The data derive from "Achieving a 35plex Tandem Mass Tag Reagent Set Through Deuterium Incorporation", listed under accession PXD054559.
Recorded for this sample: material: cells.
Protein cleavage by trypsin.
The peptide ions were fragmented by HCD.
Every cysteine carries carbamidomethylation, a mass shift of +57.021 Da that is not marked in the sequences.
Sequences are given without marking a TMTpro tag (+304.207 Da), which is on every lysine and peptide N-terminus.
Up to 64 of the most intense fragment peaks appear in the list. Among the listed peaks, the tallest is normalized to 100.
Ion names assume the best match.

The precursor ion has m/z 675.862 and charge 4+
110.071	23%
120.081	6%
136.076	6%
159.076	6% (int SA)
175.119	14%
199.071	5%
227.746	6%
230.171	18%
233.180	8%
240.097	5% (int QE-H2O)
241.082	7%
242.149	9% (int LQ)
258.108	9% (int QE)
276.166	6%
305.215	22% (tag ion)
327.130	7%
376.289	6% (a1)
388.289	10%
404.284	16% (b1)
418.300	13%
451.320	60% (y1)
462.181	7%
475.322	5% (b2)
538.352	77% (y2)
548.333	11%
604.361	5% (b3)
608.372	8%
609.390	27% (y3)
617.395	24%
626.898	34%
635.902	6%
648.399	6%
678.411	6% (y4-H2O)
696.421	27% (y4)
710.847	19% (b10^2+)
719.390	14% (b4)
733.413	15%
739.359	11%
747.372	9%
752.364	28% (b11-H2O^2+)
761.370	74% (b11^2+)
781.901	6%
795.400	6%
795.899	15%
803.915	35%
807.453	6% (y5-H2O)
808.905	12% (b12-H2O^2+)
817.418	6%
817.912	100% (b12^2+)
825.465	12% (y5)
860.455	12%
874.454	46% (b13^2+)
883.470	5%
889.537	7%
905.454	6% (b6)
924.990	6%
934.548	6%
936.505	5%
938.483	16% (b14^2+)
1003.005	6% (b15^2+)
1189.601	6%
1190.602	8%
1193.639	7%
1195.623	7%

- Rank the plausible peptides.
  VAEDGETREETLLQESASK, very strong

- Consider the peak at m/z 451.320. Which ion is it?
  Ion: y1. m/z: 451.320. Corresponds to the last residue (K), charge 1+.

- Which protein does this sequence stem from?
  Protein bicaudal D homolog 1 (BICD1, Q96G01), residues 83 to 101.

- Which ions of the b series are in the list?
  b1, b2, b3, b4, b6, b10, b11, b12, b13, b14 and b15.

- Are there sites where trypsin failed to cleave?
  missed=1; after R8.